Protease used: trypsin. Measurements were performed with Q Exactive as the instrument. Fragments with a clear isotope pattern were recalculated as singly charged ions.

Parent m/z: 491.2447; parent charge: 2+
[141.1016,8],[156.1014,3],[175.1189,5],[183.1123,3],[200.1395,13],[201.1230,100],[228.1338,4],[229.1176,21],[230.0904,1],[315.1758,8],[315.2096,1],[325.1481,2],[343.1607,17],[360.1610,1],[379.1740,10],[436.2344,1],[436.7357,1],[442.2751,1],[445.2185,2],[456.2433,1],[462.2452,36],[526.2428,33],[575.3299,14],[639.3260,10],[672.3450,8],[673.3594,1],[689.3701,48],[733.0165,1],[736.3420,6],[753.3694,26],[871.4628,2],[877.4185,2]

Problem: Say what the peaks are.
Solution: y1 at 175.1189; y3 at 379.1740; y4 at 526.2428; y5 at 639.3260; y6 at 753.3694; b2 at 229.1176; b3 at 343.1607; b4 at 456.2433; y3-CH4SO at 315.1758; y4-CH4SO at 462.2452; y5-CH4SO at 575.3299; y6-CH4SO at 689.3701; y6-NH3 at 736.3420; b3-H2O at 325.1481; a2 at 201.1230; internal IN-CO at 200.1395; internal IN at 228.1338

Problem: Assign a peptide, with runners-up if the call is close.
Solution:
- DINLFGM(ox)R (99%)

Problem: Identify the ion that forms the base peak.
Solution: The ion a2 accounts for m/z 201.1230: the first 2 residues (DI), charge 1+, minus CO.

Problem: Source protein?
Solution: Nucleolar protein 56 (nol-56, Q21276), residues 184 to 191.

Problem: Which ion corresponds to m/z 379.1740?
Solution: For m/z 379.1740, the assignment is y3: the last 3 residues (GMR), charge 1+.